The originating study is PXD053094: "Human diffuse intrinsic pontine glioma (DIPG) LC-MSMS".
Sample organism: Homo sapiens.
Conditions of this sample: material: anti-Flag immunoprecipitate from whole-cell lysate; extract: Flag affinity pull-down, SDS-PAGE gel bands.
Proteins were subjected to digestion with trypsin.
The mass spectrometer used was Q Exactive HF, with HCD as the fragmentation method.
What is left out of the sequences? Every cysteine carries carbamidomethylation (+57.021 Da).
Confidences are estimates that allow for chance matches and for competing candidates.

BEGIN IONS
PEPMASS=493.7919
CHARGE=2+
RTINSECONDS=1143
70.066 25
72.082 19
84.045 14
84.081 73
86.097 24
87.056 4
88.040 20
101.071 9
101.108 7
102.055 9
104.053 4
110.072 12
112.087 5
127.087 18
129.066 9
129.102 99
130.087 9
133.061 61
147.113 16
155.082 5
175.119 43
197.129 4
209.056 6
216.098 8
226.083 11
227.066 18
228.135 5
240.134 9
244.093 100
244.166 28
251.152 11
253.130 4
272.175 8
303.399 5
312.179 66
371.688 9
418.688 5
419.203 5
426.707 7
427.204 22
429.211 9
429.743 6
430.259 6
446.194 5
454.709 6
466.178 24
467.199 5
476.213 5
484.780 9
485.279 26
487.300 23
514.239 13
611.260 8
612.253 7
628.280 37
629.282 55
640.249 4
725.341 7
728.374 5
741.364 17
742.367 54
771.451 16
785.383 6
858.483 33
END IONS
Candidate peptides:
1) KSGNLPSKR | 98%
Mods: none | Formula: C41H75N15O13 | Mass error: +2.4 ppm | Matched intensity: 24% | Cleavages seen: 4 of 8 | Protein: Proliferation marker protein Ki-67 (MKI67, P46013) | Organism: Homo sapiens | Residues the ladder does not order: G3-L5, P6-K8
Assigned peaks:
immonium P 70.066
immonium K-NH3 84.081
immonium L/I 86.097
immonium N 87.056
a1 101.108
immonium R-NH3 112.087
y1 175.119
y8²⁺ 429.743
p-NH3²⁺ 485.279
y4 487.300
y7 771.451
y8 858.483